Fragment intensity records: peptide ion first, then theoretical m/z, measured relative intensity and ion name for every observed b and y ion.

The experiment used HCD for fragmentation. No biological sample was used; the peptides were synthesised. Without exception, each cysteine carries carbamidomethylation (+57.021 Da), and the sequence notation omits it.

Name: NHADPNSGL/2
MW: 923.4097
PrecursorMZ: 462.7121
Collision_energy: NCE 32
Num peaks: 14
132.1019 509 y1
189.1234 380 y2
252.1091 509 b2
268.1166 10 b5^2
276.1554 80 y3
323.1462 260 b3
325.1381 40 b6^2
368.6541 30 b7^2
438.1732 999 b4
487.2511 30 y5
535.2260 200 b5
649.2689 260 b6
736.3009 70 b7
793.3223 120 b8

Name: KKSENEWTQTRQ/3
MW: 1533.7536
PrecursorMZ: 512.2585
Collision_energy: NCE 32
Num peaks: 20
129.1022 130 b2^2
147.0764 70 y1
257.1972 40 b2
303.1775 50 y2
317.1694 30 y5^2
358.6823 30 b6^2
404.2252 290 y3
451.7220 50 b7^2
473.2718 20 b4
502.2458 20 b8^2
532.2838 519 y4
587.3148 50 b5
633.3315 999 y5
694.8495 120 b11^2
703.8366 20 y11^2
716.3574 180 b6
819.4108 180 y6
902.4366 30 b7
948.4534 20 y7
1003.4843 10 b8

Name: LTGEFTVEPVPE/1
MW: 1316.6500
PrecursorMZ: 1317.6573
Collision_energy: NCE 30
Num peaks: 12
215.1390 70 b2
245.1132 999 y2
344.1816 70 y3
401.2031 90 b4
441.2344 80 y4
548.2715 60 b5
570.2770 60 y5
649.3192 80 b6
748.3876 90 b7
877.4302 80 b8
974.4829 40 b9
1073.5514 30 b10

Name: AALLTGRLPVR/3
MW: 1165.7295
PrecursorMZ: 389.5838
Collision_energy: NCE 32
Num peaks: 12
143.0815 140 b2
175.1190 270 y1
256.1656 50 b3
349.2270 60 y6^2
371.2401 110 y3
399.7509 440 y7^2
447.2820 60 b9^2
456.2929 779 y8^2
484.3242 80 y4
512.8349 999 y9^2
548.3535 400 y10^2
798.4944 10 y7

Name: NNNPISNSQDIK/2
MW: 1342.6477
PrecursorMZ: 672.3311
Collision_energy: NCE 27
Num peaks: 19
147.1128 120 y1
229.0931 839 b2
260.1969 120 y2
343.1360 330 b3
375.2238 70 y3
440.1888 50 b4
501.2667 230 y9^2
503.2824 40 y4
553.2729 30 b5
558.2882 160 y10^2
590.3144 110 y5
615.3097 20 y11^2
640.3049 20 b6
704.3574 130 y6
791.3893 400 y7
904.4734 100 y8
1001.5262 999 y9
1084.4653 20 b10
1115.5691 180 y10

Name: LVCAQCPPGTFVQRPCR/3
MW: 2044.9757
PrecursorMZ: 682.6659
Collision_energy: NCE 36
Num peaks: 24
175.1190 90 y1
213.1598 140 b2
373.1904 120 b3
432.2024 130 y3
444.2275 20 b4
481.7531 10 y7^2
532.2769 20 y8^2
560.7877 40 y9^2
572.2861 20 b5
588.3035 20 y4
609.3140 310 y10^2
657.8404 999 y11^2
716.3621 20 y5
737.8557 440 y12^2
801.8850 180 y13^2
815.4305 10 y6
837.4036 250 y14^2
917.4189 320 y15^2
962.4989 20 y7
966.9531 30 y16^2
1063.5465 10 y8
1120.5680 20 y9
1217.6207 50 y10
1314.6736 30 y11

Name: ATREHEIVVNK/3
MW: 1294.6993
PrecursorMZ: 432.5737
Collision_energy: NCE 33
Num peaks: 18
147.1128 170 y1
261.1557 370 y2
298.1510 360 b5^2
329.1932 30 b3
360.2242 240 y3
362.6723 999 b6^2
419.2143 829 b7^2
458.2358 70 b4
459.2926 240 y4
468.7485 360 b8^2
518.2827 40 b9^2
572.3766 110 y5
595.2947 450 b5
612.8384 30 y10^2
701.4192 50 y6
724.3373 420 b6
837.4213 140 b7
936.4897 100 b8

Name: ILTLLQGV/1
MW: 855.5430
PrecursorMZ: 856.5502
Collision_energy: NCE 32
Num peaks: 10
118.0863 30 y1
227.1754 390 b2
303.1663 210 y3
328.2231 999 b3
416.2504 110 y4
441.3072 559 b4
529.3344 30 y5
554.3912 130 b5
682.4498 50 b6
739.4713 30 b7

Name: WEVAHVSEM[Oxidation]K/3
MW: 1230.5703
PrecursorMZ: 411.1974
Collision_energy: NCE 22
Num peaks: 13
147.1128 43 y1
294.1482 116 y2
305.1493 43 y5^2
316.1292 58 b2
373.6787 159 y6^2
405.2007 232 b7^2
409.1973 174 y7^2
458.7315 478 y8^2
510.2228 217 y4
523.2527 999 y9^2
609.2913 174 y5
623.2936 43 b5
817.3873 29 y7

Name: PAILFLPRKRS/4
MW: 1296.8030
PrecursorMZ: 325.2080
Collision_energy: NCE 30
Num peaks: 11
169.0972 529 b2
273.6772 30 y4^2
282.1812 519 b3
322.2036 999 y5^2
378.7456 400 y6^2
390.2459 50 y3
395.2653 160 b4
452.2798 330 y7^2
508.8218 40 y8^2
542.3337 30 b5
643.3998 10 y5